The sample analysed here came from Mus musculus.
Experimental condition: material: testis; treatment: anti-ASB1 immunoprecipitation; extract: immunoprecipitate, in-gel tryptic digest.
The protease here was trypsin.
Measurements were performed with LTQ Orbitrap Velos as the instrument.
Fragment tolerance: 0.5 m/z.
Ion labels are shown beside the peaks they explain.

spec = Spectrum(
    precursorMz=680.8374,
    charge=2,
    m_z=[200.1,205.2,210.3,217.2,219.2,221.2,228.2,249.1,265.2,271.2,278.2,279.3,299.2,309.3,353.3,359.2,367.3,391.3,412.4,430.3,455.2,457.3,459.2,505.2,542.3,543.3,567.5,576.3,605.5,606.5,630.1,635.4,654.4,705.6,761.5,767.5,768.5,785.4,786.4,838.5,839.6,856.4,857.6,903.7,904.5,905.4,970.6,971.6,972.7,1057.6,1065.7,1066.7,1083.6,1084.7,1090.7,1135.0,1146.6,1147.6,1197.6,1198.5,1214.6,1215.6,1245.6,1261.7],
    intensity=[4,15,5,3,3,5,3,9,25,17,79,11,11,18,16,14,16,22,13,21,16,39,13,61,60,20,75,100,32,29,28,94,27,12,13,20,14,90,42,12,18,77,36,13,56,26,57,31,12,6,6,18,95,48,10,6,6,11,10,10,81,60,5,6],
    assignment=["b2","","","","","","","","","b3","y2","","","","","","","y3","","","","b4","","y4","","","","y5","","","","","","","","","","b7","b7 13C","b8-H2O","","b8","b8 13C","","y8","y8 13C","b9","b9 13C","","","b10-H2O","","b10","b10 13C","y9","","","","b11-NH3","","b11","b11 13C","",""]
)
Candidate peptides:
1. AQAWSQIANIMQ - secure
Molecular formula: C59H93N17O18S
Error: -0.2 ppm
Bond coverage: 8 of 11
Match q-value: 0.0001
Species: Mus musculus
Precursor neutral mass: 1359.660 Da
Order not shown by the fragments: A1-Q2, S5-I7